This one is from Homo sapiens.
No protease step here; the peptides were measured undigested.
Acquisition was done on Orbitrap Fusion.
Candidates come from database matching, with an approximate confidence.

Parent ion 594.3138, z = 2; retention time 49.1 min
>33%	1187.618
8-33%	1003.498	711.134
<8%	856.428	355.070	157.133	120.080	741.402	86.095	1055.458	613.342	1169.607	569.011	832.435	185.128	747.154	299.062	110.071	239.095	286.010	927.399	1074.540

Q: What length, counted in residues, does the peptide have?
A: Peptide length = 10 residues.

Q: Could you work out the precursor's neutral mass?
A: By the relation M = (m/z − 1.00728) × 2, M is 1186.613 Da.

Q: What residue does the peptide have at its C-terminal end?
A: L/I, leucine or isoleucine.

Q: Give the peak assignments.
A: 86.095 = imm L/I, 110.071 = imm H, 120.080 = imm F, 157.133 = a2, 185.128 = b2, 613.342 = y5, 741.402 = y6, 832.435 = b7, 856.428 = y7, 1003.498 = y8, 1187.618 = prec

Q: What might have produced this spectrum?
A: ALFDQTRHSL, probability 99%

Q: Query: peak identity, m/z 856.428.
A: m/z 856.428 is y7: the last 7 residues (DQTRHSL), charge 1+.

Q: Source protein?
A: Nucleoporin NUP188 (NUP188, Q5SRE5), residues 1244 to 1253.

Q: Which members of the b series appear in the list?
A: b2 and b7.